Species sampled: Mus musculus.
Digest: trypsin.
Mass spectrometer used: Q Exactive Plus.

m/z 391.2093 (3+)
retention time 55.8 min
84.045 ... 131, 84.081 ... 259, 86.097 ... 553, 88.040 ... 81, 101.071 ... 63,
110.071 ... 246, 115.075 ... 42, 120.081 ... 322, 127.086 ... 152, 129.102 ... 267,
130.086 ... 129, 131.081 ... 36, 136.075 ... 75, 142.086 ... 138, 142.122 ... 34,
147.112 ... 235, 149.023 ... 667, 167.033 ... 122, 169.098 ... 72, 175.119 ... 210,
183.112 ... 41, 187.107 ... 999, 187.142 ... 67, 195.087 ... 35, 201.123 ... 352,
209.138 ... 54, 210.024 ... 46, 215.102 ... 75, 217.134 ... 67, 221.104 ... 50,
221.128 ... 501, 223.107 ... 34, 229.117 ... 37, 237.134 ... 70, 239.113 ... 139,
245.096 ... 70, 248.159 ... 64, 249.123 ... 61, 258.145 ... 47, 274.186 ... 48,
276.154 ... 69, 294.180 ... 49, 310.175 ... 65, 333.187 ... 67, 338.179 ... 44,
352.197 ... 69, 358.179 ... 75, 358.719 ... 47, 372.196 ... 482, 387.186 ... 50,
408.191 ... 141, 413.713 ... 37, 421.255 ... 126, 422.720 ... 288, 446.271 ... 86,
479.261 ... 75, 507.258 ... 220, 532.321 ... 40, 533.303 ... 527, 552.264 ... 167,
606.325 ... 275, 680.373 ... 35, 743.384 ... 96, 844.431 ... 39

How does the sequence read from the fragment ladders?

The 3+ precursor ion, m/z 391.2093, has neutral mass 1170.606 Da.

Start at 19.018 (water plus a proton) and follow the y series from the C-terminus:
y1 147.112: +128.094 = K
y2 248.159: +101.047 = T
y3 408.191: +160.032 = C(+57.02)
y4 507.258: +99.067 = V
y5 606.325: +99.067 = V
y6 743.384: +137.059 = H
y7 844.431: +101.047 = T
Delta mass, final y ion to intact peptide (MH+): 327.18 = an unread stretch

These steps get as far as <gap 327.18>THVVC[Carbamidomethyl]TK, leaving the gaps open.

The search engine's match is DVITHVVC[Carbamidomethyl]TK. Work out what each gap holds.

327.18 Da is DVI, whose residues add up to 327.179.
Its calculated mass is 1170.607 Da, and the precursor gives 1170.606.

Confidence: confident
Peak identities:
ion	m/z
y(1)	147.112
y(2)	248.159
y(3)	408.191
y(4)	507.258
y(5)	606.325
y(6)	743.384
y(6) 2+	372.196
y(7)	844.431
y(7) 2+	422.720
y(8) 2+	479.261
b(2)	215.102
b(6) 2+	333.187
y(1)-H2O	129.102
y(1)-NH3	130.086
y(7)-H2O 2+	413.713
b(3)-H2O	310.175
a(1)	88.040
a(2)	187.107
HV-CO internal	209.138
TH-H2O internal	221.104
HV internal	237.134
TH internal	239.113
THV internal	338.179
ITH internal	352.197
Imm-K-NH3	84.081
Imm-L/I	86.097
Imm-H	110.071